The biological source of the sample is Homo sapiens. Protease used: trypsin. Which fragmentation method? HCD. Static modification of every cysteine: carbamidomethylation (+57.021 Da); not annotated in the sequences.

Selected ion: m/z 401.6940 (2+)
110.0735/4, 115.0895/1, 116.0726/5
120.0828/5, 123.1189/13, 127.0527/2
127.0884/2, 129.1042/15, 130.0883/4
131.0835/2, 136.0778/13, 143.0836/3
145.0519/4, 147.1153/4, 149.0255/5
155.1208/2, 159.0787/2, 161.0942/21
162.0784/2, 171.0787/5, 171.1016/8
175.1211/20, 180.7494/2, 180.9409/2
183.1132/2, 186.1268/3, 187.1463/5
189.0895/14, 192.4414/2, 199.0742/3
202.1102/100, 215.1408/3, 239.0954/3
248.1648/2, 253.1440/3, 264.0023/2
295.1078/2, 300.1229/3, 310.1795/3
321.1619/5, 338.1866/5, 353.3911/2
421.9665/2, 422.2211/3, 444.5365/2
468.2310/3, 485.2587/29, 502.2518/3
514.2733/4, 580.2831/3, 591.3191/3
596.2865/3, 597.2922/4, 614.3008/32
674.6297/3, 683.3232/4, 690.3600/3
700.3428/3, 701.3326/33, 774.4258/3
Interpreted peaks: 120.0828 = imm F; 136.0778 = imm Y; 161.0942 = a2; 171.0787 = b2-18; 175.1211 = y1; 189.0895 = b2; 300.1229 = b3-18; 321.1619 = y2-17; 338.1866 = y2; 468.2310 = y3-17; 485.2587 = y3; 596.2865 = y4-18; 614.3008 = y4; 683.3232 = y5-18; 701.3326 = y5
Candidates, best first:
* TSEFYR (confidence 99%)
Explained intensity: 43% | Bond coverage: 5 of 5 | Source protein: Kelch-like protein 15 (KLHL15, Q96M94) | Position in protein: 238-243 | Organism: Homo sapiens